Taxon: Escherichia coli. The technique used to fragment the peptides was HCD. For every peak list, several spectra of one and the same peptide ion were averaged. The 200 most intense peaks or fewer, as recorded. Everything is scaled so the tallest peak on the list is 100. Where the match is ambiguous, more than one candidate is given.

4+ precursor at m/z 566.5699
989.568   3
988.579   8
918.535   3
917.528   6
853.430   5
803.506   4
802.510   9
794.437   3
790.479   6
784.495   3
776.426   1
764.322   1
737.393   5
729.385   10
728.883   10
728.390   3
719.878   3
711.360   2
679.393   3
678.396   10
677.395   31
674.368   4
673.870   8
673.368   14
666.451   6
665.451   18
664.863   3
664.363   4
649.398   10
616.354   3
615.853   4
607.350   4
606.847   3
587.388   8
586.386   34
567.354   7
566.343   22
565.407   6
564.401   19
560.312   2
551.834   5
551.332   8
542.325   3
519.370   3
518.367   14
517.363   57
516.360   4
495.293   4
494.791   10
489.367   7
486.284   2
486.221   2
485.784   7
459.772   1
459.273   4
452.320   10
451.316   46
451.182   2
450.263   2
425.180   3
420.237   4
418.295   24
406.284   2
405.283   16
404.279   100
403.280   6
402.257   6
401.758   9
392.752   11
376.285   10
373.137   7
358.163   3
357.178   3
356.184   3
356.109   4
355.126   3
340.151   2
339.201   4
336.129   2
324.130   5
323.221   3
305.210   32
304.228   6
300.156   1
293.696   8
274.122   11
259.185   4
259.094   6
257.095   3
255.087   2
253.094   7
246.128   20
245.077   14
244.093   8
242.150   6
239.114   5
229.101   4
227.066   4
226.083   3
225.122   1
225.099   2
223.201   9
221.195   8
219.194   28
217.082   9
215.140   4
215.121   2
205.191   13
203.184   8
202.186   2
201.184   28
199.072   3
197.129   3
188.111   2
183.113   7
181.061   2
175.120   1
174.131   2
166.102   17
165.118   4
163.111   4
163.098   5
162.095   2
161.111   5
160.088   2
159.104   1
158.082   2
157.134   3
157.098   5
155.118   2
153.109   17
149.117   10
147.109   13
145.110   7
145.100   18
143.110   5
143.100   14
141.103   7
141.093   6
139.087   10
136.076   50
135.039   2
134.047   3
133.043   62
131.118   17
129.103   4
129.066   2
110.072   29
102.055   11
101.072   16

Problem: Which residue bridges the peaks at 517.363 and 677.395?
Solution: With a residue mass of 160.031, cysteine (C) with carbamidomethylation matches the gap of 160.032.

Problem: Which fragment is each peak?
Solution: 451.32 (y1+ +K(itraq8)) | 564.40 (y2+ +L) | 665.45 (y3+ +T) | 802.51 (y4+ +H) | 401.76 (y4++) | 917.53 (y5+ +D) | 459.27 (y5++) | 988.58 (y6+ +A) | 494.79 (y6++) | 551.33 (y7++ +I) | 615.85 (y8++ +E) | 673.37 (y9++ +D) | 737.39 (y10++ +Q) | 404.28 (b1+ +(itraq8)-V) | 517.36 (b2+ +L) | 677.40 (b3+ +C(cam)) | 790.48 (b4+ +L) | 784.50 (y4-H2O+) | 392.75 (y4-H2O++) | 450.26 (y5-H2O++) | 485.78 (y6-H2O++) | 542.33 (y7-H2O++) | 606.85 (y8-H2O++) | 664.36 (y9-H2O++) | 728.39 (y10-H2O++) | 728.88 (y10-NH3++) | 376.29 (a1+) | 489.37 (a2+) | 649.40 (a3+) | 300.16 (internal IAD) | 324.13 (internal ADH) | 340.15 (internal DEI-H2O) | 355.13 (internal QDE-H2O) | 357.18 (internal LQD) | 358.16 (internal DEI) | 373.14 (internal QDE) | 425.18 (internal ADHT) | 486.22 (internal LQDE) | 101.07 (imm(Q)) | 102.06 (imm(E)) | 110.07 (imm(H)) | 133.04 (imm(C(cam))) | 305.21 (cleaved tag) | 134.05 (imm(C(cam)) isotope) | 402.26 (y4++ isotope) | 405.28 (b1+ isotope) | 406.28 (b1+ 2nd isotope) | 452.32 (y1+ isotope) | 459.77 (y5++ isotope) | 486.28 (y6-H2O++ isotope) | 495.29 (y6++ isotope) | 518.37 (b2+ isotope) | 519.37 (b2+ 2nd isotope) | 551.83 (y7++ isotope) | 565.41 (y2+ isotope) | 607.35 (y8-H2O++ isotope) | 616.35 (y8++ isotope) | 664.86 (y9-H2O++ isotope) | 666.45 (y3+ isotope) | 673.87 (y9++ isotope) | 674.37 (y9++ 2nd isotope) | 678.40 (b3+ isotope) | 679.39 (b3+ 2nd isotope) | 729.39 (y10-NH3++ isotope) | 803.51 (y4+ isotope) | 918.54 (y5+ isotope) | 989.57 (y6+ isotope)

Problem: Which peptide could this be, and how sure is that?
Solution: (itraq8)-VLC(cam)LQDEIADHTLK(itraq8)
Probability: 99%
Other contenders: none found

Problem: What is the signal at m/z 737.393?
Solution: m/z 737.393, ion y10++, the last 10 residues (QDEIADHTLK), charge 2+.